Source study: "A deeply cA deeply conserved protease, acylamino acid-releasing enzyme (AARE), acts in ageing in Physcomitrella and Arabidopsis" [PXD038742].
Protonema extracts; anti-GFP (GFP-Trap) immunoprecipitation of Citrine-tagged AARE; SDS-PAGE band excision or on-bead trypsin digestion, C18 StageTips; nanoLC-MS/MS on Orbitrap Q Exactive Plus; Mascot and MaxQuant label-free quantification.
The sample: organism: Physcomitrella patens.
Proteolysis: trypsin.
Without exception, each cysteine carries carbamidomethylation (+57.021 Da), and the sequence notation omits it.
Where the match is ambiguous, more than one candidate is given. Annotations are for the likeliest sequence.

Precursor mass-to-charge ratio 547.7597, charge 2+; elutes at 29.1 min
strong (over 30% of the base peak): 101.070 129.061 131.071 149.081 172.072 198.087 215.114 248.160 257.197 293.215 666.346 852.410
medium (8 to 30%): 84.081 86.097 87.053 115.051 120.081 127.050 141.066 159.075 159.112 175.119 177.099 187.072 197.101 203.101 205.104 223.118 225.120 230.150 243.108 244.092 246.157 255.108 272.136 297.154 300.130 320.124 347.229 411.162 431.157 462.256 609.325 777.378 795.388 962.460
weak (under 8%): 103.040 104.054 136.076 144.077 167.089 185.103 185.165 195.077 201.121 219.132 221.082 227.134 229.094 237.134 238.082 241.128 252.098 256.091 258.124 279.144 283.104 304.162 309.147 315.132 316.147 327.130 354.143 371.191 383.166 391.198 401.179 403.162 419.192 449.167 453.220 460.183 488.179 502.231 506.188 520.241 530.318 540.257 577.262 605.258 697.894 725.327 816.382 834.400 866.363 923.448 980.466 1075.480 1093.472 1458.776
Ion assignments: b3 172.072 | y8 852.410 | y6 666.346 | a4 215.114 | y2 248.160 | b2 115.051 | imm. K-NH3 84.081 | y3 347.229 | b4 243.108 | internal GFD 320.124 | y4 462.256 | y7 795.388 | imm. F 120.081 | b6-H2O 411.162 | y2-H2O 230.150 | y5 609.325 | y7-H2O 777.378 | b5 300.130 | a5 272.136 | y10-H2O 962.460 | internal GEG 244.092 | y9 923.448 | internal GAGE 315.132 | internal GFDV 419.192 | a3 144.077 | internal EGFD 449.167 | y8-H2O 834.400 | y10 980.466 | y9-H2O++ 453.220
Ranked matches:
  GGGAGEGFDVTK [99%]
Modifications: none
Molecular formula: C46H71N13O18
Theoretical neutral mass: 1093.5040 Da
Error: +0.8 ppm
Intensity explained: 46%
Precursor neutral mass: 1093.505 Da
Stretches of unproven order: T11-K12